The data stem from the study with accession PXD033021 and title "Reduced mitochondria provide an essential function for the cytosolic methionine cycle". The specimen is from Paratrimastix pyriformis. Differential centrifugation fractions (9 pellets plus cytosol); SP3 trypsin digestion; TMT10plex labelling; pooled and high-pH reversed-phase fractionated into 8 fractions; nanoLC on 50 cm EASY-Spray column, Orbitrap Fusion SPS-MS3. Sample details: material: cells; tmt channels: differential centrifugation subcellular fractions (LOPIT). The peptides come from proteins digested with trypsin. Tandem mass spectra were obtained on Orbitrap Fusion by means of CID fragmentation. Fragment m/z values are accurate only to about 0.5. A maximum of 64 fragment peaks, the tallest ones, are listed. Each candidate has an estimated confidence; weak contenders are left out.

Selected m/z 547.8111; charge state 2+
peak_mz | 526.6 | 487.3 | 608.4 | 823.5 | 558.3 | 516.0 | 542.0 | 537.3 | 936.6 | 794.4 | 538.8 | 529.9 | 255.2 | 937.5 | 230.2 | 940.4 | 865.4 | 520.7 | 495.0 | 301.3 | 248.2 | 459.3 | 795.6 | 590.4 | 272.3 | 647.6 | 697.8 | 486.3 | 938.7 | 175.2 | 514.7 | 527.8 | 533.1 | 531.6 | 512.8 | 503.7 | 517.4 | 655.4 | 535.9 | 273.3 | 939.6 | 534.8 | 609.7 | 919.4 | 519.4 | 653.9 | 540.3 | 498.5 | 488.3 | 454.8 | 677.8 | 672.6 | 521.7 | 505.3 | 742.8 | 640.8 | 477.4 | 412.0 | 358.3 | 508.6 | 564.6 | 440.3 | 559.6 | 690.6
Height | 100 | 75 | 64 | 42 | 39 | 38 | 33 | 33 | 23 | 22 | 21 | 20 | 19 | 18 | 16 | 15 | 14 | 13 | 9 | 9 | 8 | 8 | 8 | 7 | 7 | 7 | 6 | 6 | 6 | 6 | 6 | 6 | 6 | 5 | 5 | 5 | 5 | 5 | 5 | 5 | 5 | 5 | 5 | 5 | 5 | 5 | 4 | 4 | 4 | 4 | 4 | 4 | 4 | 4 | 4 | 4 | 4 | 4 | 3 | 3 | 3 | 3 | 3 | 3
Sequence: (tmt)-AGEAPPAPR [near certain]
Molecular formula: C45[13C]4H80N13[15N]O14
Calculated mass: 1093.6083 Da
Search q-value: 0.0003
Protein match: Adhesin domain-containing protein (PAPYR_3723, A0ABQ8UMH5)
Position in protein: 286-294
Precursor neutral mass: 1093.608 Da
Order taken from the database: P6-A7
Explained peaks: y1 (175.2) | y2-NH3 (255.2) | y2 (272.3) | b1 (301.3) | b2 (358.3) | y4 (440.3) | a3 (459.3) | b3 (487.3) | b3 iso1 (488.3) | y5 (537.3) | parent-H2O^2 (538.8) | b4-H2O (540.3) | b4 (558.3) | y6 (608.4) | b5 (655.4) | y8 (794.4) | b7 (823.5)